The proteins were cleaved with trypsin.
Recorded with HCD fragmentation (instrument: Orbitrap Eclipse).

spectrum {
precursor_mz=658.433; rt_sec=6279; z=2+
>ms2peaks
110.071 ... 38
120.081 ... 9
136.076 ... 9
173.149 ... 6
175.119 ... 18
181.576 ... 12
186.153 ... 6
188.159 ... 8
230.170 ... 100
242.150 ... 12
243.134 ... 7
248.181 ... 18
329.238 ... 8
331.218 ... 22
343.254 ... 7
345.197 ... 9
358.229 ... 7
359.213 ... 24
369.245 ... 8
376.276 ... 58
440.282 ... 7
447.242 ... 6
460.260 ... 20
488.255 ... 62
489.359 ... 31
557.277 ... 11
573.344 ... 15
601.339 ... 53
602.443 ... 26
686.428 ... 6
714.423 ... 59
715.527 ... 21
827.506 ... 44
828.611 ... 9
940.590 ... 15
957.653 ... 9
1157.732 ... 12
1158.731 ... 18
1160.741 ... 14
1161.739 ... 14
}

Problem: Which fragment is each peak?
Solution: [(376.276, "y1"), (489.359, "y2"), (602.443, "y3"), (715.527, "y4"), (828.611, "y5"), (957.653, "y6"), (359.213, "b1"), (488.255, "b2"), (601.339, "b3"), (714.423, "b4"), (827.506, "b5"), (940.590, "b6"), (331.218, "a1"), (460.260, "a2"), (573.344, "a3"), (686.428, "a4"), (243.134, "int. EI"), (230.170, "whole tag")]

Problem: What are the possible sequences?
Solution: [TMT6plex]-EEILLIK[TMT6plex]
Conf.: very strong

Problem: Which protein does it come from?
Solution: Multifunctional protein CAD (Cad, B2RQC6), residues 1619 to 1625.

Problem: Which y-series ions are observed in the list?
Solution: y1, y2, y3, y4, y5 and y6.